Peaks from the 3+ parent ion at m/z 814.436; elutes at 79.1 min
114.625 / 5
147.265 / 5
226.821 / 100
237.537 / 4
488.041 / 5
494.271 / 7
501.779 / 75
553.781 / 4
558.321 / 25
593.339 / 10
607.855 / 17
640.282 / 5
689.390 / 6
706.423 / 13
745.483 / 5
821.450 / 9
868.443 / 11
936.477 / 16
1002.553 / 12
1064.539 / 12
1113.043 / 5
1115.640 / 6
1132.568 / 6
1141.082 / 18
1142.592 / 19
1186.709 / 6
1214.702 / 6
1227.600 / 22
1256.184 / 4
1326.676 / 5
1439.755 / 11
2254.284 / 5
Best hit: [+304.2071]-REIPSDIVYQDDLVTAFR
Certainty: secure, 99%
Close rivals: none
Formula: C103[13C]7H174N26[15N]2O34
Share of listed intensity explained: 59%
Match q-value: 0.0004
Measured neutral mass: 2440.286 Da
Annotated peaks: y4 (494.271), b6 2+ (501.779), b7 2+ (558.321), y5 (593.339), b8 2+ (607.855), b9 2+ (689.390), y6 (706.423), y7 (821.450), b12 2+ (868.443), y8 (936.477), b6 (1002.553), y9 (1064.539), b7 (1115.640), a8 (1186.709), b8 (1214.702), y10 (1227.600), y11 (1326.676), y12 (1439.755)

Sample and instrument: The digestion used trypsin. Note that the instrument was Orbitrap Fusion Lumos.